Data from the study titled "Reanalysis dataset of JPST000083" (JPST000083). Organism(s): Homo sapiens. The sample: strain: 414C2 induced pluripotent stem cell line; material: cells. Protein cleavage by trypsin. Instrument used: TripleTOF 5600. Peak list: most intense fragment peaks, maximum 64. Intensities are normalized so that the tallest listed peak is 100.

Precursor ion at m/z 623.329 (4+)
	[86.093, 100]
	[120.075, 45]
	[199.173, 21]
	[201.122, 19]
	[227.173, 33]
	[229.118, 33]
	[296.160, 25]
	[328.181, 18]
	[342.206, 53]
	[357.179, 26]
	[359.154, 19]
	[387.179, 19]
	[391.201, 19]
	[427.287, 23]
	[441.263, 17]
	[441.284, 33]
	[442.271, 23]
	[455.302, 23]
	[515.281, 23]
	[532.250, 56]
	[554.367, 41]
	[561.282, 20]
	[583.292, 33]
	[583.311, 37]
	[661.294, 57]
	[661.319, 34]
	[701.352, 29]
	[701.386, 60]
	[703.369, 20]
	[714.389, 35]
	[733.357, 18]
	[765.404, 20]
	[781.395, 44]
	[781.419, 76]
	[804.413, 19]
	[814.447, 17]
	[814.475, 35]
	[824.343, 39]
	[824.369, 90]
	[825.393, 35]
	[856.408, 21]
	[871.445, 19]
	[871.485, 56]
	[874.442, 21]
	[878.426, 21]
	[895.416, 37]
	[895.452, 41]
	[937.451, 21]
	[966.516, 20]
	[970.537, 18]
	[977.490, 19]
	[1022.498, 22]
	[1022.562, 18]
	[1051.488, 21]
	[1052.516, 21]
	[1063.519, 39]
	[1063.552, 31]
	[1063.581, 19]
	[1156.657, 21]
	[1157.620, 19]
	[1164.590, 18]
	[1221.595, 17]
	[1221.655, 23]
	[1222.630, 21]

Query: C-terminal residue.
R = arginine.

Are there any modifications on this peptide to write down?
The answer is no.

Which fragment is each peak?
ion	m/z
y4	532.250
y5	661.294
y6	824.343
y7	937.451
y8	1051.488
y10	1221.595
y12++	703.369
y16++	895.452
b5	515.281
b6	701.352
b7	814.447
b9	970.537

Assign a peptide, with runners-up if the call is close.
KGSELWLGVDALGLNIYEQNDR
Conf.: near certain